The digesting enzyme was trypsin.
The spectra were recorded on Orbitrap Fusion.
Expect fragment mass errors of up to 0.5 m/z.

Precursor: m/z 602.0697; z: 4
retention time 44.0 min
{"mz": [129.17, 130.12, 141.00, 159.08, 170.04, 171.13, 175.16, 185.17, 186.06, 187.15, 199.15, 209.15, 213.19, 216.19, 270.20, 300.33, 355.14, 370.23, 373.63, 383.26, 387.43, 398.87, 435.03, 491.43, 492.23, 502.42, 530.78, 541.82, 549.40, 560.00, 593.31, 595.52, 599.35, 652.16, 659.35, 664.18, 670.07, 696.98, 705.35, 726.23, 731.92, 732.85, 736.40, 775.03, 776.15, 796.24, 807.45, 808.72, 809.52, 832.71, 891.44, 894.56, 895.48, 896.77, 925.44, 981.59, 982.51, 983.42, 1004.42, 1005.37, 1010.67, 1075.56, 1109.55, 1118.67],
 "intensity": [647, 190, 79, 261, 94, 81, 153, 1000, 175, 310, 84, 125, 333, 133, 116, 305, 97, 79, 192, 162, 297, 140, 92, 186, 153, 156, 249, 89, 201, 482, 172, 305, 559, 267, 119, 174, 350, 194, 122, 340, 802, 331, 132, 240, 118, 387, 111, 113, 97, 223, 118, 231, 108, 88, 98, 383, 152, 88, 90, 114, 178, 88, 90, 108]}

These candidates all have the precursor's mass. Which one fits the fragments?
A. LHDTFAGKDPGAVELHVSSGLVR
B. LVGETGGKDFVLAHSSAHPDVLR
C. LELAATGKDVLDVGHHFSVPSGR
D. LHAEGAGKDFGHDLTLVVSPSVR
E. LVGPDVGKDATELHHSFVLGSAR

The answer is B. A count of matched b and y ions gives 9 for A, 26 for B, 3 for C, 5 for D and 5 for E.

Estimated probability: 0.99
Matched peaks:
ion	m/z
y1	175.16
a2	185.17
b2	213.19
b3	270.20
y5(2+)	300.33
y3-NH3	370.23
y3	387.43
y9(2+)	491.43
y4	502.42
y10(2+)	560.00
y11(2+)	595.52
y5	599.35
y12(2+)	652.16
y19(3+)	670.07
y21(3+)	731.92
y6	736.40
y14(2+)	775.03
y7	807.45
y15(2+)	832.71
y8	894.56
y8 isotope	895.48
y16(2+)	896.77
y9	981.59
y9 isotope	982.51
y19(2+) or b10	1004.42
y10	1118.67